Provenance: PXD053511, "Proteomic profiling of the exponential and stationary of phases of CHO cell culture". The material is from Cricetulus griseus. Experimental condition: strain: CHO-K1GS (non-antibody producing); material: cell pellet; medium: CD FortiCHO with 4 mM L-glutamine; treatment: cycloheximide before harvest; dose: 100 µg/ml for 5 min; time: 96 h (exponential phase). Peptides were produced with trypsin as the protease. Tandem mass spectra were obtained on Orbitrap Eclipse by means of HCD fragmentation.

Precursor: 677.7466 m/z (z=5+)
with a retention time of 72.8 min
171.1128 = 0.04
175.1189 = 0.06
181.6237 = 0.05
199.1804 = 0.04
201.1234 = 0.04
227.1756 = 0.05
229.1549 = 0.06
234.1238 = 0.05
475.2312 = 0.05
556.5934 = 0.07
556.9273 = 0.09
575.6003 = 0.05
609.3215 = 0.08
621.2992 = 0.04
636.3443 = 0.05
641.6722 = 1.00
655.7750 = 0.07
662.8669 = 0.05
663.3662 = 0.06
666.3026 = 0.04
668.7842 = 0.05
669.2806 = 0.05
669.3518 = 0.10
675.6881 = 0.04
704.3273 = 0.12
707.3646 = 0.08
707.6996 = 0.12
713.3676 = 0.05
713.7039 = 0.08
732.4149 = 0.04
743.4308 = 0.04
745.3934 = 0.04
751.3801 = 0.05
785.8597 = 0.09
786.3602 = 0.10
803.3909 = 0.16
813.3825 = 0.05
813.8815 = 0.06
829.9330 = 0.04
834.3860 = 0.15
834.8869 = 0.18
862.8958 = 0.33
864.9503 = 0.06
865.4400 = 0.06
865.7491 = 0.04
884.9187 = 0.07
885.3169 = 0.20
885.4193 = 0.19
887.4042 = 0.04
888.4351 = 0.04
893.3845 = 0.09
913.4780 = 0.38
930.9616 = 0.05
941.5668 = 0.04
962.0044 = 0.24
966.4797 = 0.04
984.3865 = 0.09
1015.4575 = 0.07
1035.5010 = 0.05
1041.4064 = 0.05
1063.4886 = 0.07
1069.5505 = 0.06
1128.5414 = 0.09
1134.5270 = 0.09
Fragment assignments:
175.1189,y1
732.4149,y6
864.9503,y16++
913.4780,y17++
609.3215,y17+++
962.0044,y18++
641.6722,y18+++
1069.5505,y21++
713.3676,y21+++
475.2312,b5
893.3845,b9
1063.4886,b11
1134.5270,b12
1035.5010,a11
713.7039,y21+++ 13C
Peptide: FGQAATMEGIGAIGGTPPAFNRPAPGADFAPNKR, 0.90
Modified residues: none
Theoretical neutral mass: 3383.6833 Da
Error: +3.9 ppm
Intensity explained: 39%
Bonds covered: 10 of 33
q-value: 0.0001
Source protein: Non-POU domain-containing octamer-binding protein (Nono, A0A8C2L8F1)
Position in protein: 436-469
Species: Cricetulus griseus
Neutral mass: 3383.697 Da
Stretches of unproven order: F1-A5, T6-G9, I10-G11, G14-T16, A19-D28, F29-K33